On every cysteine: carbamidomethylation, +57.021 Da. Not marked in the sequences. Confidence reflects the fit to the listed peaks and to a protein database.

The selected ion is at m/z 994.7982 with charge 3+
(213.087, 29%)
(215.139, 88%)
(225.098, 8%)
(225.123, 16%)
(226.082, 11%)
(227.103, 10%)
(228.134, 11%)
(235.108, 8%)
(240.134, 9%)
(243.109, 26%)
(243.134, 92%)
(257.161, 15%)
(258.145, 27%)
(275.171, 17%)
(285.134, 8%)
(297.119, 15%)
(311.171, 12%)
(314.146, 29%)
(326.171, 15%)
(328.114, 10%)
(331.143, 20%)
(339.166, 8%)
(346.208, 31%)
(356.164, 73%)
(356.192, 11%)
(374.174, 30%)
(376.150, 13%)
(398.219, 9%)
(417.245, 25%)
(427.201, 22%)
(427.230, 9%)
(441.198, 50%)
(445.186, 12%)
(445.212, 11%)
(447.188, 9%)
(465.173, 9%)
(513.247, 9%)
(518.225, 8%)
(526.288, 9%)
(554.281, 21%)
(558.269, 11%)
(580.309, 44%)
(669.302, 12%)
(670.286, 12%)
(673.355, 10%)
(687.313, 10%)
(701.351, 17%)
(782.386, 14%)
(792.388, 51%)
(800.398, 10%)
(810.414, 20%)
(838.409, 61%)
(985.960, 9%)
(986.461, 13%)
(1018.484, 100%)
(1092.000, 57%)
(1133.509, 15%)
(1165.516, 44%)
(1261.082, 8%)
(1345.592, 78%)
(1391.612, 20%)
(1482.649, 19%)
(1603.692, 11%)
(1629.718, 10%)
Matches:
1. ELMAQNIPDLDLFHPDDPEPDYAAQK, firm
Elemental formula: C132H196N32O45S
Mass error: -0.8 ppm
Bond coverage: 16 of 25
From protein: Protein PmbA (Protein TldE) (pmbA, B6EM96)
Species: Aliivibrio salmonicida
Order not shown by the fragments: E1-L2, Q5-N6, P8-D9, L10-L12, P15-D16, P18-E19, P20-D21, Q25-K26
Labelled peaks:
(213.087, 29%) (int. PD)
(215.139, 88%) (a2)
(225.098, 8%) (?)
(225.123, 16%) (b2-H2O)
(226.082, 11%) (?)
(227.103, 10%) (int. PE)
(228.134, 11%) (int. NI)
(235.108, 8%) (int. YA)
(240.134, 9%) (?)
(243.109, 26%) (int. QN)
(243.134, 92%) (b2)
(257.161, 15%) (y2-H2O)
(258.145, 27%) (y2-NH3)
(275.171, 17%) (y2)
(285.134, 8%) (int. FH)
(297.119, 15%) (?)
(311.171, 12%) (?)
(314.146, 29%) (int. AQN)
(326.171, 15%) (int. IPD)
(328.114, 10%) (int. PDD)
(331.143, 20%) (int. MAQ)
(339.166, 8%) (y6-H2O++)
(346.208, 31%) (y3)
(356.164, 73%) (b3-H2O)
(356.192, 11%) (int. QNI)
(374.174, 30%) (b3)
(376.150, 13%) (int. PDY)
(398.219, 9%) (int. LFH)
(417.245, 25%) (y4)
(427.201, 22%) (b4-H2O)
(427.230, 9%) (int. AQNI)
(441.198, 50%) (int. PDLD)
(445.186, 12%) (int. MAQN)
(445.212, 11%) (b4)
(447.188, 9%) (int. PDYA)
(465.173, 9%) (int. HPDD)
(513.247, 9%) (int. DLFH)
(518.225, 8%) (int. PDYAA)
(526.288, 9%) (?)
(554.281, 21%) (int. PDLDL)
(558.269, 11%) (?)
(580.309, 44%) (y5)
(669.302, 12%) (b6-H2O)
(670.286, 12%) (b6-NH3)
(673.355, 10%) (?)
(687.313, 10%) (b6)
(701.351, 17%) (int. PDLDLF)
(782.386, 14%) (b7-H2O)
(792.388, 51%) (y7)
(800.398, 10%) (b7)
(810.414, 20%) (?)
(838.409, 61%) (?)
(985.960, 9%) (y17++)
(986.461, 13%) (y17++ isotope)
(1018.484, 100%) (y9)
(1092.000, 57%) (y19++)
(1133.509, 15%) (y10)
(1165.516, 44%) (?)
(1261.082, 8%) (y22-NH3++)
(1345.592, 78%) (y12)
(1391.612, 20%) (?)
(1482.649, 19%) (y13)
(1603.692, 11%) (?)
(1629.718, 10%) (y14)

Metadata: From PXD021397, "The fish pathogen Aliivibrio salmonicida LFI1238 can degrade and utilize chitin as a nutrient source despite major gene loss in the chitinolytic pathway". Sample from Aliivibrio salmonicida LFI1238. Experimental condition: strain: LFI1238; medium: minimal medium with 1% beta-chitin as sole carbon source; time: mid-exponential phase. The proteins were cleaved with trypsin. Instrument: Q Exactive; fragmentation: HCD.